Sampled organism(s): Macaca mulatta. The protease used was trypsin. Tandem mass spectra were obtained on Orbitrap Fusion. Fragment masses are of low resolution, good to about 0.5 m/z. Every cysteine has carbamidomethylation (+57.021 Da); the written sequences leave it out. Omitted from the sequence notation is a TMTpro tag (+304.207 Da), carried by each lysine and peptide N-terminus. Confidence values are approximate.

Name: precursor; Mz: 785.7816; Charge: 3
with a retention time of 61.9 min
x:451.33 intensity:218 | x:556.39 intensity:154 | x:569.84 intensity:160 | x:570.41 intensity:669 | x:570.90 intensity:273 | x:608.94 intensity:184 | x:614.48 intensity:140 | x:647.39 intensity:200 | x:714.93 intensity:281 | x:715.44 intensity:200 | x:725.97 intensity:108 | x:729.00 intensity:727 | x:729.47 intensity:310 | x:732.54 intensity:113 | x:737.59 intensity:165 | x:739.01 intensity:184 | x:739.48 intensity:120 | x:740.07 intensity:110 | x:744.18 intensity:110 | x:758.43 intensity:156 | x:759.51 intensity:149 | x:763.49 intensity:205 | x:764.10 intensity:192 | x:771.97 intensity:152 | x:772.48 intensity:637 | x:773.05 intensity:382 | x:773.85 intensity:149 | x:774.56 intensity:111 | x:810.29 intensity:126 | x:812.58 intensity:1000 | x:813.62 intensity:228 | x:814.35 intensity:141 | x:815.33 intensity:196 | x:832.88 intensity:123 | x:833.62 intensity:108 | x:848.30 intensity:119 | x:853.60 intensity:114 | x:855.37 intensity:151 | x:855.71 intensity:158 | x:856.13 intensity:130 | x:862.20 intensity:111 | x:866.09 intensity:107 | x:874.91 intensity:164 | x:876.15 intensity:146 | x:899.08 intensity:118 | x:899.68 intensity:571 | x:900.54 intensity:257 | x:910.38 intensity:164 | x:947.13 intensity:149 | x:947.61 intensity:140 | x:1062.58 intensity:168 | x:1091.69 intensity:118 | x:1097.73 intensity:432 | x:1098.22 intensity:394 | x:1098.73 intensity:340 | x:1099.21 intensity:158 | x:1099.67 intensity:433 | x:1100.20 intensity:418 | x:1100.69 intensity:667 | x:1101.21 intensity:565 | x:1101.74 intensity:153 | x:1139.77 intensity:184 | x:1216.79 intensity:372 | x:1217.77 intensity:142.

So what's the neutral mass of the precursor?
From (m/z − 1.00728) × 3 we get 2354.323 Da.

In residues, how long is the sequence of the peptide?
12 amino acid residues.

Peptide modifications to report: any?
Modifications to report: none.

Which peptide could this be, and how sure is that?
1. KICEPGYSPTYK: confident, 99%

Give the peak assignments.
mz,ion
451.33,y1
570.41,b4 2+
608.94,y8 2+
614.48,y2
647.39,b6 2+
715.44,y3
729.00,b7 2+
737.59,b1
772.48,b8 2+
810.29,y11 2+
812.58,y4
813.62,y4 13C
833.62,b2-NH3
899.68,y5
900.54,y5 13C
1062.58,y6
1139.77,b4
1216.79,y8
1217.77,y8 13C